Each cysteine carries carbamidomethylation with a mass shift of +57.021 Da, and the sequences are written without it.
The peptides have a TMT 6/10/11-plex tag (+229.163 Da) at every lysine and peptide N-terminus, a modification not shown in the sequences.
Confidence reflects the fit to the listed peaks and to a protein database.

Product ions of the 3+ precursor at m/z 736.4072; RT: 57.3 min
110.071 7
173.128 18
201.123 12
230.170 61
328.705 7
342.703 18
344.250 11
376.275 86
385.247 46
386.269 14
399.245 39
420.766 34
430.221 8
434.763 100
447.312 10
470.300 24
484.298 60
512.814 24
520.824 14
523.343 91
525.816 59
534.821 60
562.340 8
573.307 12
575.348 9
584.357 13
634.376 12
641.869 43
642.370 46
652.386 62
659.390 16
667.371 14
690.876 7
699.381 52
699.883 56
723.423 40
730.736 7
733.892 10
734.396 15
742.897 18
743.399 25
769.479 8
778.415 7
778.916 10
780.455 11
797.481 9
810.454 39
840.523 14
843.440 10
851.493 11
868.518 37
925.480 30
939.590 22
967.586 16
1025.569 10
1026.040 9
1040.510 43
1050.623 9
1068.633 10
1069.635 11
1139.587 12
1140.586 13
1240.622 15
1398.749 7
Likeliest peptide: RPSNLAVTVDDSAEFK
Match confidence: high
Other contenders: -
Modifications: only the fixed ones; Precursor mass error: -0.1 ppm; Cleavages seen: 13 of 15; Observed mass: 2206.200 Da
Annotated peaks:
110.071 7 unassigned
173.128 18 internal-VT-CO
201.123 12 internal-VT
230.170 61 whole tag
328.705 7 unassigned
342.703 18 b4++
344.250 11 unassigned
376.275 86 y1
385.247 46 internal-LAVT
386.269 14 b1
399.245 39 b5++
420.766 34 unassigned
430.221 8 unassigned
434.763 100 b6++
447.312 10 unassigned
470.300 24 unassigned
484.298 60 b7++
512.814 24 unassigned
520.824 14 unassigned
523.343 91 y2
525.816 59 b8-H2O++
534.821 60 b8++
562.340 8 unassigned
573.307 12 unassigned
575.348 9 b9-H2O++
584.357 13 b9++
634.376 12 y3-H2O
641.869 43 b10++
642.370 46 b10++ isotope
652.386 62 y3
659.390 16 unassigned
667.371 14 b4-NH3
690.876 7 unassigned
699.381 52 b11++
699.883 56 b11++ isotope
723.423 40 y4
730.736 7 precursor-NH3+++
733.892 10 b12-H2O++
734.396 15 b12-H2O++ isotope
742.897 18 b12++
743.399 25 b12++ isotope
769.479 8 unassigned
778.415 7 b13++
778.916 10 b13++ isotope
780.455 11 b5-NH3
797.481 9 b5
810.454 39 y5
840.523 14 a6
843.440 10 unassigned
851.493 11 b6-NH3
868.518 37 b6
925.480 30 y6
939.590 22 a7
967.586 16 b7
1025.569 10 unassigned
1026.040 9 unassigned
1040.510 43 y7
1050.623 9 b8-H2O
1068.633 10 b8
1069.635 11 b8 isotope
1139.587 12 y8
1140.586 13 y8 isotope
1240.622 15 y9
1398.749 7 unassigned

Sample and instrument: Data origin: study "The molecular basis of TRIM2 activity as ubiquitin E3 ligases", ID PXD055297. Species listed for the study: Homo sapiens and Mus musculus. Recorded for this sample: method: TMT isobaric labelling, high pH reversed-phase fractionation, nanoLC-MS/MS DDA; fraction: fraction 10. Protease: trypsin. The method of fragmentation was HCD.